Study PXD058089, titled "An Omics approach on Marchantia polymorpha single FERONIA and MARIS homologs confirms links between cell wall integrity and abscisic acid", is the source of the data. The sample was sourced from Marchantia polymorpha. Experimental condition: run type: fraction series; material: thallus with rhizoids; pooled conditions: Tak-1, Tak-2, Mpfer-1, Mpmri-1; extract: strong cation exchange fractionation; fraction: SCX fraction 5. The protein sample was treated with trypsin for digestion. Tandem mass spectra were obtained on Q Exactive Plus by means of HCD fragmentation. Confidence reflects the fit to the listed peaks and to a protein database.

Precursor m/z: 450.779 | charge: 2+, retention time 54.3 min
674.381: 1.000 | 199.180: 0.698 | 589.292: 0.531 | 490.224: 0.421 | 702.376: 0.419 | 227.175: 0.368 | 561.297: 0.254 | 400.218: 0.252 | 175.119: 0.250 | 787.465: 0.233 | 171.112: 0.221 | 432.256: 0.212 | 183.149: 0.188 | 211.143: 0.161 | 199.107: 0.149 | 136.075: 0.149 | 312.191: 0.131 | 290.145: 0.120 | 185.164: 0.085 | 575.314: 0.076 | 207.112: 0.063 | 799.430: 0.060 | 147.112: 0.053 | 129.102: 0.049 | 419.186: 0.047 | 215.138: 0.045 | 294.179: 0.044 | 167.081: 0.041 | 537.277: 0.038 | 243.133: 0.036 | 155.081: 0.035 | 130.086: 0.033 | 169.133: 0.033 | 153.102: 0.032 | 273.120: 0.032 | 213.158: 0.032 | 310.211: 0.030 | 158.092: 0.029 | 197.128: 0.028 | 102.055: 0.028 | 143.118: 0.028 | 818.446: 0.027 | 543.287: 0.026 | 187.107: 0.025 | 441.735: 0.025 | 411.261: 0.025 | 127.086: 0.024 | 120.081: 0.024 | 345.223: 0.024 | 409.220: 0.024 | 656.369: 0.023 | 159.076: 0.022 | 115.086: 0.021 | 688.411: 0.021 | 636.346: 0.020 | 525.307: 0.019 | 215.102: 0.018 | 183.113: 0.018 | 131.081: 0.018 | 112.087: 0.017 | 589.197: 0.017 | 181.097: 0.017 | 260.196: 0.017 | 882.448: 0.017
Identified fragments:
E immonium	102.055
R-NH3 immonium	112.087
internal SA-CO	131.081
internal AV-CO	143.118
y(1)-NH3	158.092
internal SA	159.076
internal AV	171.112
y(1)	175.119
a(2)	199.180
internal LE-CO	215.138
b(2)	227.175
internal LE	243.133
y(3)	345.223
y(4)	432.256
y(5)-H2O	543.287
y(5)	561.297
y(6)-H2O	656.369
y(6)	674.381
y(7)	787.465
Proposed peptide: ILLESAVR
Probability correct: 0.75
Other contenders: LLIESAVR (confidence 0.20)
The I/L forms fit the peaks equally well.